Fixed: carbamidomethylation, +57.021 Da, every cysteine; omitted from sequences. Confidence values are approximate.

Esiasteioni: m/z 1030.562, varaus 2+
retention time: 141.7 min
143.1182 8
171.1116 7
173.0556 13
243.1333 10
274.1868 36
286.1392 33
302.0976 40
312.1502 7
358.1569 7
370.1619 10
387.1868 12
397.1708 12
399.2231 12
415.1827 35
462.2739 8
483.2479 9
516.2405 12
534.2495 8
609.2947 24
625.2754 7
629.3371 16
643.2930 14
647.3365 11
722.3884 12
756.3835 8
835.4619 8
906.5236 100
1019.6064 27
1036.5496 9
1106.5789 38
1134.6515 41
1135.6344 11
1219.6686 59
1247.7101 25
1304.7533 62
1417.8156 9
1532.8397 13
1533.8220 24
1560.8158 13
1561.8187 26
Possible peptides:
* GDELLDLGLDIPFTSTIIK	very high
Mods: none
Elemental formula: C94H154N20O31
Cleavages seen: 10 of 18
Protein's organism: Streptococcus mutans
What each peak is: 906.5236 y_8+, 1304.7533 y_12+, 1134.6515 y_10+, 302.0976 b_3+, 415.1827 b_4+, 286.1392 internal DLG, 1019.6064 y_9+, 1247.7101 y_11+, 643.2930 b_6+, 1532.8397 y_14+, 173.0556 b_2+, 387.1868 a_4+, 399.2231 internal LDLG, 397.1708 b_4-H2O+, 647.3365 internal PFTSTI, 243.1333 internal EL, 1417.8156 y_13+, 756.3835 b_7+, 143.1182 internal LG-CO, 171.1116 internal LG, 625.2754 b_6-H2O+

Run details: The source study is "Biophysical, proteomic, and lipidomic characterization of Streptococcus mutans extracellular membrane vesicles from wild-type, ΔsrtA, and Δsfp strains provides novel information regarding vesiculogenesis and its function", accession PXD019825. The sample was prepared from Streptococcus mutans serotype C. The sample: material: cytoplasmic membrane; medium: Terleckyj defined medium; genotype: srtA deletion. The digestion used trypsin. The data come from Q Exactive HF.